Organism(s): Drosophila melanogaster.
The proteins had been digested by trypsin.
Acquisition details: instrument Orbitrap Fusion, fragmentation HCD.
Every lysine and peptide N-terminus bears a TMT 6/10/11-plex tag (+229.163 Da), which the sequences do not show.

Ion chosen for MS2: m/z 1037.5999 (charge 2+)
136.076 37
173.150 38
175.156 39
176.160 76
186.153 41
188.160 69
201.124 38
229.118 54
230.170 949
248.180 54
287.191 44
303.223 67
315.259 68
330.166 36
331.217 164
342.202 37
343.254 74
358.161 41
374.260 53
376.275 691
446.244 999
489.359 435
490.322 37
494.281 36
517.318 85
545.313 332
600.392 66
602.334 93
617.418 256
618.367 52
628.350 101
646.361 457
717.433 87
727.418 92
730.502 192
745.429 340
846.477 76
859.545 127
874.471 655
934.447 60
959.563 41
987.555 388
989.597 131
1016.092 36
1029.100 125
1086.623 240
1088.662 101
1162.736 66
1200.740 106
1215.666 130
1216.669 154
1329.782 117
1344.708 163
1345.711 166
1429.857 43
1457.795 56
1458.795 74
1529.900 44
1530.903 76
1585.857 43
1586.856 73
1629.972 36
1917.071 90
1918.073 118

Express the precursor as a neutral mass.
2073.185 Da, from (m/z − 1.00728) × 2.

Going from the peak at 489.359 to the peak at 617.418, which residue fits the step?
That is a gap of 128.059, so it matches glutamine (Q) (residue mass 128.059).

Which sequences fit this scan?
1. TDVTVELVEELQLK: probable, 90%

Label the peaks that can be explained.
{"376.28": "y1 +K", "489.36": "y2 +L", "617.42": "y3 +Q", "730.50": "y4 +L", "859.55": "y5 +E", "1200.74": "y8 +LVE", "1329.78": "y9 +E", "1529.90": "y11 +TV", "331.22": "b1 +T", "446.24": "b2 +D", "545.31": "b3 +V", "646.36": "b4 +T", "745.43": "b5 +V", "874.47": "b6 +E", "987.56": "b7 +L", "1086.62": "b8 +V", "1215.67": "b9 +E", "1344.71": "b10 +E", "1457.80": "b11 +L", "1585.86": "b12 +Q", "600.39": "y3-NH3", "628.35": "b4-H2O", "727.42": "b5-H2O", "303.22": "a1", "517.32": "a3", "618.37": "a4", "717.43": "a5", "846.48": "a6", "959.56": "a7", "1029.10": "precursor-NH3 2+", "201.12": "internal VT", "229.12": "internal VE", "330.17": "internal TVE", "342.20": "internal VEL", "358.16": "internal VEE", "230.17": "cleaved tag", "1216.67": "b9 M+1", "1345.71": "b10 M+1", "1458.80": "b11 M+1", "1530.90": "y11 M+1", "1586.86": "b12 M+1"}

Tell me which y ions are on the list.
y1, y2, y3, y4, y5, y8, y9 and y11.

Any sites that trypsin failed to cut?
None.